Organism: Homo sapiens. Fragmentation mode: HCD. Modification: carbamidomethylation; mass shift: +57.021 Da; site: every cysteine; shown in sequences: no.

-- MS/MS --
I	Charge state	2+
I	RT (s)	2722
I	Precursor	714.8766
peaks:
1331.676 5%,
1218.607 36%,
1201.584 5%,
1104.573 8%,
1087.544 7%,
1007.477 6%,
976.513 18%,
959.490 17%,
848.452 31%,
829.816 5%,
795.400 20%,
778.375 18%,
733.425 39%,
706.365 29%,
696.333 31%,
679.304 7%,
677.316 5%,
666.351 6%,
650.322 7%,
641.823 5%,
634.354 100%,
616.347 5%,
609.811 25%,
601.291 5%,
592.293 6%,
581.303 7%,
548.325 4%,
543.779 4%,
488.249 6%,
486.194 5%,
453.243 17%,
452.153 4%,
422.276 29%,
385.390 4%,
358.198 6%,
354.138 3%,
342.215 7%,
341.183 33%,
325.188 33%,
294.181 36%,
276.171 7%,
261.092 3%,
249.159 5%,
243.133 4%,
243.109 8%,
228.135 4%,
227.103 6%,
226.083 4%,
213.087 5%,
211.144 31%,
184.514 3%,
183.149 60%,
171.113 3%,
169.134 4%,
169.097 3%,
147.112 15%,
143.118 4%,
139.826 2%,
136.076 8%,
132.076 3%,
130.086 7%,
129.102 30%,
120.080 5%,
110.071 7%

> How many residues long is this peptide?
12 residues in total.

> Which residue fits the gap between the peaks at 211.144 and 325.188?
Measured gap 114.044 versus residue mass 114.043: a match to asparagine (N).

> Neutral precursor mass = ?
1427.739 Da, which is the difference m/z − 1.00728 multiplied by 2.

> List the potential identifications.
PLNQQDVPDKFK [99%]

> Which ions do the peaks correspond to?
634.354: y5; 183.149: a2; 733.425: y6; 294.181: y2; 1218.607: y10; 341.183: internal PDK; 325.188: b3; 848.452: y7; 211.144: b2; 696.333: b6; 129.102: y1-H2O; 706.365: p-NH3++; 422.276: y3; 609.811: y10++; 795.400: b7; 778.375: b7-NH3; 976.513: y8; 453.243: b4; 959.490: y8-NH3; 147.112: y1; 243.109: internal NQ; 1104.573: y9; 581.303: b5; 276.171: y2-H2O; 130.086: y1-NH3; 1087.544: y9-NH3; 679.304: b6-NH3; 488.249: internal PDKF; 666.351: y11++; 1007.477: b9; 120.080: imm F; 1201.584: y10-NH3; 486.194: internal NQQD; 616.347: y5-H2O; 641.823: b11++; 213.087: internal PD; 601.291: y10-NH3++; 543.779: y9-H2O++; 228.135: internal LN

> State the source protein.
Translation initiation factor eIF2B subunit alpha (EIF2B1, Q14232), residues 240 to 251.

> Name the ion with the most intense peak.
The ion y5 accounts for m/z 634.354: the last 5 residues (PDKFK), charge 1+.

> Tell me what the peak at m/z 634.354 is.
m/z 634.354 represents y5, namely the last 5 residues (PDKFK), charge 1+.

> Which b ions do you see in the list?
b2, b3, b4, b5, b6, b7, b9 and b11.